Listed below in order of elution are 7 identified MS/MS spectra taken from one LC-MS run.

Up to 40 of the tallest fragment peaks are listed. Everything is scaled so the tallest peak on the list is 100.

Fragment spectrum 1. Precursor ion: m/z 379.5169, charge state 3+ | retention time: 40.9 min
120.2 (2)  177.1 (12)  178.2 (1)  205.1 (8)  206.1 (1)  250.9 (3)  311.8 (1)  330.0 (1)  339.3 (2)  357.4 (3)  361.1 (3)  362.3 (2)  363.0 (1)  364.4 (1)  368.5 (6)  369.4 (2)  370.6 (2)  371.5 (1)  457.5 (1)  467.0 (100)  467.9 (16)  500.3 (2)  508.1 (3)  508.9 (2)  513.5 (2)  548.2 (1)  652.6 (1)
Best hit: GFYEDIAHGK 0.90
Calculated mass: 1135.5298 Da; Precursor neutral mass: 1135.529 Da
Ions assigned:
* 177.1 = a2
* 205.1 = b2
* 467.0 = y8++

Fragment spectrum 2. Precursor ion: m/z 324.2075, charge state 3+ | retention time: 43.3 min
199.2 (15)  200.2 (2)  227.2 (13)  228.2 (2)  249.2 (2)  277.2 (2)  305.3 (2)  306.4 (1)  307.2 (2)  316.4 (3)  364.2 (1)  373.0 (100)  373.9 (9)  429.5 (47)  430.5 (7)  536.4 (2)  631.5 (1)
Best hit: ILLYHAIK 0.90
Calculated mass: 969.6011 Da; Precursor neutral mass: 969.601 Da
Ions assigned:
* 199.2 = a2
* 227.2 = b2
* 307.2 = y5-H2O++
* 316.4 = y5++
* 373.0 = y6++
* 429.5 = y7++

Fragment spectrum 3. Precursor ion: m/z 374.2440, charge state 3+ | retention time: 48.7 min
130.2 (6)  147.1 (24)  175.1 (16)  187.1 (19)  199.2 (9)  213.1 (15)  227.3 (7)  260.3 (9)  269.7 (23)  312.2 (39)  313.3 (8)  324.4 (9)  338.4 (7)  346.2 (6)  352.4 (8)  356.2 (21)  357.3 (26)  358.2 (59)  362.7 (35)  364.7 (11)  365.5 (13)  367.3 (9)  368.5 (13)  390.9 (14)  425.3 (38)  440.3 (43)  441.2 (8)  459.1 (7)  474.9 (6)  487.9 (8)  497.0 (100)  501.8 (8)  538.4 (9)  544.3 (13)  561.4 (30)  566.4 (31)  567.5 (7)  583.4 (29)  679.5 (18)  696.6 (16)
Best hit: KLVLEILHR 0.99
Calculated mass: 1119.7128 Da; Precursor neutral mass: 1119.710 Da
Ions assigned:
* 175.1 = y1
* 213.1 = y3++
* 269.7 = y4++
* 312.2 = y2
* 368.5 = precursor-H2O+++
* 390.9 = y6++
* 425.3 = y3
* 440.3 = y7++
* 487.9 = y8-H2O++
* 497.0 = y8++
* 538.4 = y4
* 583.4 = b5
* 696.6 = b6

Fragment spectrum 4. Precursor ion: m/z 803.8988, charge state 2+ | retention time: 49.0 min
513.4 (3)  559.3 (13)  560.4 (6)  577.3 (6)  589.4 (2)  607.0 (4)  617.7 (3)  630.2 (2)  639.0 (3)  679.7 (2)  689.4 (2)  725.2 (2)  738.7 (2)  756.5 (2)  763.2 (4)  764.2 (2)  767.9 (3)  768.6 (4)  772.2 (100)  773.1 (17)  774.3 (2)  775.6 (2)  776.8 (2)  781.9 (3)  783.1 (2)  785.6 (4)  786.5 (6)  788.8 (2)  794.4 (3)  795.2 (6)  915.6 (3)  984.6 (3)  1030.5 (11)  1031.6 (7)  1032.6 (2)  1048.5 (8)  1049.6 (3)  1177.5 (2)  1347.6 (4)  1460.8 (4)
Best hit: RWTDENIDM(ox)VALK 0.99
Calculated mass: 1605.7821 Da; Precursor neutral mass: 1605.783 Da
Ions assigned:
* 559.3 = b4
* 577.3 = y5
* 915.6 = b7
* 1030.5 = b8
* 1177.5 = b9
* 1347.6 = b11
* 1460.8 = b12

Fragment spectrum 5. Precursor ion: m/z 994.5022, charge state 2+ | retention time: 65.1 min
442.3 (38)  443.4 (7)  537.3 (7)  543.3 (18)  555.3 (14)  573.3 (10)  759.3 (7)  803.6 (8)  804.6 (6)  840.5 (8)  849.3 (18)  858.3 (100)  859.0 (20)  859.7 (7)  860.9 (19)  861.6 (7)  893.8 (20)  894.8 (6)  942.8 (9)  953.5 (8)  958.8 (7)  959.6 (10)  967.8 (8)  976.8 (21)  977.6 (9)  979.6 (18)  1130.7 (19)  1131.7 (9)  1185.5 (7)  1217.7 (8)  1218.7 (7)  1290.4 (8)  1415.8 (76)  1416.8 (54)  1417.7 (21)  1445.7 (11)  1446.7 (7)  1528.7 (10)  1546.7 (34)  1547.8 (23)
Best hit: DSAPTTPTSPTEFLTPGLR 0.90
Calculated mass: 1986.9898 Da; Precursor neutral mass: 1986.990 Da
Ions assigned:
* 442.3 = y4
* 443.4 = y4 isotope
* 543.3 = y5
* 555.3 = b6-H2O
* 573.3 = b6
* 803.6 = y7
* 858.3 = b9 or y16++
* 893.8 = y17++
* 1130.7 = y10
* 1131.7 = y10 isotope
* 1185.5 = b12
* 1217.7 = y11
* 1218.7 = y11 isotope
* 1415.8 = y13
* 1416.8 = y13 isotope
* 1445.7 = b14
* 1446.7 = b14 isotope
* 1528.7 = b15-H2O
* 1546.7 = b15
* 1547.8 = b15 isotope

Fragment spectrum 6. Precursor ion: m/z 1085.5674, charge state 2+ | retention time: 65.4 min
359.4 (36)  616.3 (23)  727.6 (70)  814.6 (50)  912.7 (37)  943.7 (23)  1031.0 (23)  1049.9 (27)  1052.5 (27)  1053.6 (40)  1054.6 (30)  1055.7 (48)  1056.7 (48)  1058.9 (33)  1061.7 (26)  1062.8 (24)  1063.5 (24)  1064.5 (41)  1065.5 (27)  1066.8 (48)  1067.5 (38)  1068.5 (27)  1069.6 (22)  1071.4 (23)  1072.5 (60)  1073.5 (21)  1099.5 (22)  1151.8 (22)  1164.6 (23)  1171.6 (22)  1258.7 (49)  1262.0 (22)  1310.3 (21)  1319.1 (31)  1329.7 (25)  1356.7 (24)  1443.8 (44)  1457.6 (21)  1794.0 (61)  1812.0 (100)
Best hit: VNLC(cam)LLQASVEESPATVPSR 0.90
Calculated mass: 2169.1100 Da; Precursor neutral mass: 2169.120 Da
Ions assigned:
* 359.4 = y3
* 727.6 = y7
* 814.6 = y8
* 912.7 = b8
* 943.7 = y9
* 1072.5 = y10
* 1073.5 = y10 isotope
* 1171.6 = y11
* 1258.7 = y12
* 1329.7 = y13
* 1356.7 = b12
* 1443.8 = b13
* 1457.6 = y14
* 1794.0 = b17-H2O
* 1812.0 = b17

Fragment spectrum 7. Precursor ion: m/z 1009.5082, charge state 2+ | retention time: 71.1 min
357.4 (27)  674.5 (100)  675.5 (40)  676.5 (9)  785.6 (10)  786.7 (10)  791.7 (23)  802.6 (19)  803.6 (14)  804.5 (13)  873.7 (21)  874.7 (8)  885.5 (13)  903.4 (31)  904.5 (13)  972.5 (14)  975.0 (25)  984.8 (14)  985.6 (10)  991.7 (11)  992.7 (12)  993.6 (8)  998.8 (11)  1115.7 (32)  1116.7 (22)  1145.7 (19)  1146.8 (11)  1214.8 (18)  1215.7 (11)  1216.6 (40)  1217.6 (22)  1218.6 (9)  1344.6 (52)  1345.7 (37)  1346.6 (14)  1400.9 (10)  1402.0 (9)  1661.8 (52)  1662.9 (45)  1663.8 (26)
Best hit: DALSC(cam)AWVIEAQPGYPIK 0.90
Calculated mass: 2016.9979 Da; Precursor neutral mass: 2017.002 Da
Ions assigned:
* 357.4 = y3
* 674.5 = y6
* 675.5 = y6 isotope
* 785.6 = y7-NH3
* 802.6 = y7
* 804.5 = b7
* 873.7 = y8
* 874.7 = y8 isotope
* 885.5 = b8-H2O
* 903.4 = b8
* 904.5 = b8 isotope
* 1115.7 = y10
* 1116.7 = y10 isotope
* 1145.7 = b10
* 1146.8 = b10 isotope
* 1214.8 = y11
* 1215.7 = y11 isotope
* 1216.6 = b11
* 1217.6 = b11 isotope
* 1344.6 = b12
* 1345.7 = b12 isotope
* 1400.9 = y12
* 1402.0 = y12 isotope
* 1661.8 = b15
* 1662.9 = b15 isotope

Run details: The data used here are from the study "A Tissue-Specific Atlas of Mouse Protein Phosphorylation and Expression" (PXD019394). Taxon: Mus musculus. Proteins were proteolysed with trypsin. Acquisition details: instrument LTQ Orbitrap, fragmentation CID. Fragment masses are of low resolution, good to about 0.5 m/z.